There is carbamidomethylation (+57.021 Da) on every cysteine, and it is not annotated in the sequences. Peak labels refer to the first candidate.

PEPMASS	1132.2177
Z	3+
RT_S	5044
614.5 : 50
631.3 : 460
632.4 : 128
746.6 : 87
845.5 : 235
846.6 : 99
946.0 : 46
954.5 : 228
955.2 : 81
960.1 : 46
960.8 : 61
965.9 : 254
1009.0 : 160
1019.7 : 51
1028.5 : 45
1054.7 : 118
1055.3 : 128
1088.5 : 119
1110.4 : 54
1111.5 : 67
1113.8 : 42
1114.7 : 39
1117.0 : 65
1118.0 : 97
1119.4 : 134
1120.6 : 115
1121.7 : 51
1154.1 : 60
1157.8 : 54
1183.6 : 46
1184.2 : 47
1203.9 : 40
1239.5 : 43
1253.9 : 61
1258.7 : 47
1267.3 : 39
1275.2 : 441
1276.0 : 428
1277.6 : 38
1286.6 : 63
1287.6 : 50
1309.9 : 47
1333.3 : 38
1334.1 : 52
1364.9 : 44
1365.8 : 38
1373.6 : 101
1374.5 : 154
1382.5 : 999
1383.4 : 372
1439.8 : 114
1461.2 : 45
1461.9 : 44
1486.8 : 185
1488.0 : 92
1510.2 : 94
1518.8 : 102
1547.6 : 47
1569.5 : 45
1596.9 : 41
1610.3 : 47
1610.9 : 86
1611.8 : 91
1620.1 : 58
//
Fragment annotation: y6 or b5 631.3 | y7 or y20³⁺ 746.6 | y8 845.5 | y8 M+1 846.6 | y17²⁺ 954.5 | y25³⁺ 965.9 | y26³⁺ 1009.0 | b8 1028.5 | y19²⁺ 1054.7 | y10 1088.5 | y20²⁺ 1119.4 | b9 1157.8 | y21²⁺ 1183.6 | a10 1258.7 | b21²⁺ 1275.2 | b10 1286.6 | b10 M+1 1287.6 | y24²⁺ or b23²⁺ 1382.5 | b12 1486.8 | b12 M+1 1488.0 | b28²⁺ 1610.3
ID: LQEEMLQREEAESTLQSFRQDVDNASLAR with an M+1 precursor
Est. probability: 0.85
Could also be: none in contention
PTMs: none
Chemical formula: C140H229N43O53S
Explained intensity: 53%
Cleavages seen: 9 of 28
From protein: Vimentin (Vim, P20152)
Position in protein: 189-217
Protein's organism: Mus musculus
Observed mass: 3393.631 Da (M+1 peak)
Residues the ladder does not order: L1-E3, M5-R8, A11-E12, S13-R19, Q20-D21, V22-A28

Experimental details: Sample from Mus musculus. Enzyme: trypsin. Spectra were recorded on LTQ Orbitrap Elite using CID fragmentation. The fragment scans are low resolution (about ±0.5 m/z).